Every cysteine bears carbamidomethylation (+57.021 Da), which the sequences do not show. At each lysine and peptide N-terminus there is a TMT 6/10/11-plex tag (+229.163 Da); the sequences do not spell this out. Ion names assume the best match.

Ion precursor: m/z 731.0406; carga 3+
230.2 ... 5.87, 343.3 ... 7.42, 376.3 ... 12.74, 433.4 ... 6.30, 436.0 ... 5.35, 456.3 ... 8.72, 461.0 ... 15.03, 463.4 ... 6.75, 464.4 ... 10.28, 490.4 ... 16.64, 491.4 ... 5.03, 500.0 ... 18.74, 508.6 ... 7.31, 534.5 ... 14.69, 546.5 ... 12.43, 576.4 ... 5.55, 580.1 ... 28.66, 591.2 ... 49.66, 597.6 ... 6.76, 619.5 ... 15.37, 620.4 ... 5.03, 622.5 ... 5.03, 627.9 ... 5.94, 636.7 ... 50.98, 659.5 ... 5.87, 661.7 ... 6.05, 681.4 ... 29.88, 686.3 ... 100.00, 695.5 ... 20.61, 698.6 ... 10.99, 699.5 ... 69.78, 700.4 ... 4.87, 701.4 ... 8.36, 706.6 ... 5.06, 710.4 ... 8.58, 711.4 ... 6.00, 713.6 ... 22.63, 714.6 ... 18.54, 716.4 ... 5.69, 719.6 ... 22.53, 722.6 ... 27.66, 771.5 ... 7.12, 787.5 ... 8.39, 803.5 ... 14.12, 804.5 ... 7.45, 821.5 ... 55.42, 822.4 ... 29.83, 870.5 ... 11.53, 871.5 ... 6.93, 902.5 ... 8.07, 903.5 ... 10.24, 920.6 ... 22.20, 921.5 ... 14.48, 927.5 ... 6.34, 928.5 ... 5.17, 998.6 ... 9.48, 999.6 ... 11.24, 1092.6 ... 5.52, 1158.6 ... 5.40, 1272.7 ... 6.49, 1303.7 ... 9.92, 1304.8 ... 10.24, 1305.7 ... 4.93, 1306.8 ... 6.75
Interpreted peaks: 376.3 (y1), 490.4 (y2), 619.5 (y3), 706.6 (y4), 821.5 (y5), 920.6 (y6), 461.0 (y6²⁺), 597.6 (y8²⁺), 771.5 (b5), 870.5 (b6), 927.5 (b7), 464.4 (b7²⁺), 998.6 (b8), 500.0 (b8²⁺), 1158.6 (b9), 580.1 (b9²⁺), 636.7 (b10²⁺), 686.3 (b11²⁺), 803.5 (y5-H2O), 902.5 (y6-H2O), 903.5 (y6-NH3), 1303.7 (y10-H2O), 491.4 (y2 iso1), 620.4 (y3 iso1), 822.4 (y5 iso1), 871.5 (b6 iso1), 921.5 (y6 iso1)
First choice: DPNSQVGACIVN[+0.9840]SENK (prob. 90%); else DPNSQVGACIVNSEN[+0.9840]K (prob. 5%)
PTMs: deamidation on N12
Chemical formula: C85[13C]8H153N23[15N]2O33S
Calculated mass: 2190.0992 Da
Precursor mass error: +0.3 ppm
Intensity explained: 51%
Bonds covered: 11 of 15
Protein's organism: Homo sapiens
Order not fixed by the main ion series: D1-Q5

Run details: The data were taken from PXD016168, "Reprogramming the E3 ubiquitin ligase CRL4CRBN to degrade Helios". Origin (species): Homo sapiens. Cleavage enzyme: trypsin. How were the spectra acquired? On Orbitrap Fusion Lumos, using CID. Fragment masses are of low resolution, good to about 0.5 m/z.